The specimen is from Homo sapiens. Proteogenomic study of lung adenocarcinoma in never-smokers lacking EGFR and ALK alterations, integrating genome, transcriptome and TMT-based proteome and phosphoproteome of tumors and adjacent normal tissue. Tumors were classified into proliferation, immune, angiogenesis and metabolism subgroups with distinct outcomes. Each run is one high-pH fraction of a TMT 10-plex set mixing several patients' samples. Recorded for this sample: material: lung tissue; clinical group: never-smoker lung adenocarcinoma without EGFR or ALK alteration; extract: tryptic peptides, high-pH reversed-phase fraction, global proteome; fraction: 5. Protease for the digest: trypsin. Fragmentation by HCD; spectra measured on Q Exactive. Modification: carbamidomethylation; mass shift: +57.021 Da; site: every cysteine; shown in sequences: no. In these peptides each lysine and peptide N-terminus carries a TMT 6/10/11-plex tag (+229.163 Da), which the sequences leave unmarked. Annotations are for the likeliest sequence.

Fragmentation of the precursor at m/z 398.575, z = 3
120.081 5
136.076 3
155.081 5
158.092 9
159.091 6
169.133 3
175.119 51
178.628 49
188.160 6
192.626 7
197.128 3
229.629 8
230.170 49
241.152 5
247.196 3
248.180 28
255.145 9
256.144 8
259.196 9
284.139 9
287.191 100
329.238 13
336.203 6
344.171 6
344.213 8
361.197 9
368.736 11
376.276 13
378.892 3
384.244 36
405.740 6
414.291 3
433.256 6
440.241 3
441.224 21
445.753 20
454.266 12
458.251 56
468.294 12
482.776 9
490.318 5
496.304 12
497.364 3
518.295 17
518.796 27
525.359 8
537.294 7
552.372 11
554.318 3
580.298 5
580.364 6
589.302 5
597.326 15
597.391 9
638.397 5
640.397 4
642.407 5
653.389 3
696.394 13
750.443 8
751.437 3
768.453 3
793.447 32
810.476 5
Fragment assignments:
* 287.191 = b1
* 458.251 = y3
* 175.119 = y1
* 230.170 = tag ion
* 384.244 = b2
* 793.447 = y6-NH3
* 441.224 = y3-NH3
* 445.753 = y7-NH3++
* 597.326 = y4-NH3
* 696.394 = y5-NH3
* 454.266 = y7++
* 552.372 = a4
* 368.736 = b5++
* 284.139 = PW internal
* 158.092 = y1-NH3
* 259.196 = a1
* 361.197 = y2
* 256.144 = PW-CO internal
* 229.629 = y3++
* 159.091 = imm(W)
* 344.171 = y2-NH3
* 405.740 = y6++
* 580.364 = b4
* 810.476 = y6
* 440.241 = y3-H2O
* 197.128 = PV internal
* 169.133 = PV-CO internal
Ranking:
- GPPVRPWR: 99%
Cleavages seen: 6 of 7
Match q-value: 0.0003
Protein's organism: Homo sapiens
Measured neutral mass: 1192.703 Da
Residues the ladder does not order: P3-V4